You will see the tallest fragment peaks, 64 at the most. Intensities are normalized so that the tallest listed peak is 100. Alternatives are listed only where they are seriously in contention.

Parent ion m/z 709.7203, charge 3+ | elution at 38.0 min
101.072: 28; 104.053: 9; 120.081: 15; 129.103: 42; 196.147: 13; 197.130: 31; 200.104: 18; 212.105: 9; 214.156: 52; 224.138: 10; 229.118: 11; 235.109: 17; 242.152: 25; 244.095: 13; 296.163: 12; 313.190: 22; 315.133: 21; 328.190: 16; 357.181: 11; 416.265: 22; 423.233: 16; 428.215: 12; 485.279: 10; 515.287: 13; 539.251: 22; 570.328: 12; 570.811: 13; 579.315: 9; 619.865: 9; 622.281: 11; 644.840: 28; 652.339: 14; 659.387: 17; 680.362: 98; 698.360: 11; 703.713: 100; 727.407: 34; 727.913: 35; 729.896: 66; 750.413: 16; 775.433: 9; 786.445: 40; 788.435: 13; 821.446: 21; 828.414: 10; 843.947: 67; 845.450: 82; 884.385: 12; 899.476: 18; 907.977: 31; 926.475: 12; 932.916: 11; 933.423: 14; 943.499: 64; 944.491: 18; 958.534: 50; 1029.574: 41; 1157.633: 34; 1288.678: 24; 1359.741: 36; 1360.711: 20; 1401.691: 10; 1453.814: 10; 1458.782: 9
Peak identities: 101.072 -> a1, 104.053 -> imm M, 200.104 -> int AQ, 214.156 -> a2, 224.138 -> b2-H2O, 229.118 -> int DL, 242.152 -> b2, 244.095 -> int QD, 296.163 -> b3-NH3, 313.190 -> b3, 315.133 -> int AQD, 328.190 -> int DLV, 357.181 -> int QDL, 416.265 -> y4, 423.233 -> y8++, 428.215 -> int LAQD, 515.287 -> y10++, 539.251 -> b5-NH3, 570.811 -> y11-NH3++, 579.315 -> y11++, 644.840 -> y12++, 652.339 -> b6-NH3, 659.387 -> y6, 680.362 -> y13++, 703.713 -> parent-H2O+++, 729.896 -> y14++, 750.413 -> b7-H2O, 786.445 -> y15++, 788.435 -> y7, 821.446 -> b8-H2O, 828.414 -> y8-NH3, 843.947 -> y16++, 845.450 -> y8, 899.476 -> y17-NH3++, 907.977 -> y17++, 943.499 -> y18++, 958.534 -> y9, 1029.574 -> y10, 1157.633 -> y11, 1288.678 -> y12, 1458.782 -> y14
Sequence: QLAQDLVAMQALGEKDLAGR
Confidence in the match: 99%
Modifications: none | Error: +11.1 ppm | Explained intensity: 75% | Bond coverage: 14 of 19

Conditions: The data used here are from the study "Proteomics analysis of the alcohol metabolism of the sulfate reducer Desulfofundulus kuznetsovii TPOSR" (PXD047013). The sample was sourced from Desulfofundulus sp. TPOSR. The peptides result from digestion with trypsin. Tandem mass spectra were obtained on Orbitrap Exploris 480 by means of HCD fragmentation.